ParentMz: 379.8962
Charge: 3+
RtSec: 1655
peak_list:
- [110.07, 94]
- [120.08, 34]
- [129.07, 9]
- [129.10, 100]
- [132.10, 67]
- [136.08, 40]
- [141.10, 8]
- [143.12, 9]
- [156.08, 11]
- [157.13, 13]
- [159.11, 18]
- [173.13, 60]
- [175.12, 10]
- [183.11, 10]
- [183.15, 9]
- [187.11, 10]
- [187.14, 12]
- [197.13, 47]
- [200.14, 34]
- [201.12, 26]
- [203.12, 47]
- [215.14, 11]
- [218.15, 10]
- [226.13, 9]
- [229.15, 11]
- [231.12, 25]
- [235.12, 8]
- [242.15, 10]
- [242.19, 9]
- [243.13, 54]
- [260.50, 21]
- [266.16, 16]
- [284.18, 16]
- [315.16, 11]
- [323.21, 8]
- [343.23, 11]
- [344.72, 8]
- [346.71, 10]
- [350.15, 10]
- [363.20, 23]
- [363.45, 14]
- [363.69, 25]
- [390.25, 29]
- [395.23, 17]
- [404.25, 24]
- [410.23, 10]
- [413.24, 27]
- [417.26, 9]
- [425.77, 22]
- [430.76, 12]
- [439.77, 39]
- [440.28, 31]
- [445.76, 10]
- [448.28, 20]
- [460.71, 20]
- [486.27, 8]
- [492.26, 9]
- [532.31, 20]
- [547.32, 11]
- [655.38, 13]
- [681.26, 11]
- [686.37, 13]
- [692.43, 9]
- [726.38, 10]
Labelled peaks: 110.07 [imm(H)], 132.10 [y1], 242.15 [y2-H2O], 243.13 [y2-NH3], 266.16 [b2], 404.25 [b8^2], 413.24 [y4-NH3], 430.76 [b9-H2O^2], 439.77 [b9^2]
Call: HKGGKLSVAQL - 90%
Modifications: none
Calculated monoisotopic mass: 1136.6666 Da
Error: +0.2 ppm
Matched intensity: 25%
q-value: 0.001
Source protein: EEF1A lysine methyltransferase 4 (EEF1AKMT4, P0DPD7)
Protein's organism: Homo sapiens
Neutral mass: 1136.667 Da
Order taken from the database: H1-K2, G3-V8

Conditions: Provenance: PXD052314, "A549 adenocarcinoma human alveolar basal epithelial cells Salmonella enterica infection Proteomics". Species listed for the study: Escherichia coli and Homo sapiens. Conditions of this sample: strain: A549; material: cells. Digestion enzyme: none used. Fragmentation by HCD; spectra measured on Orbitrap Exploris 480.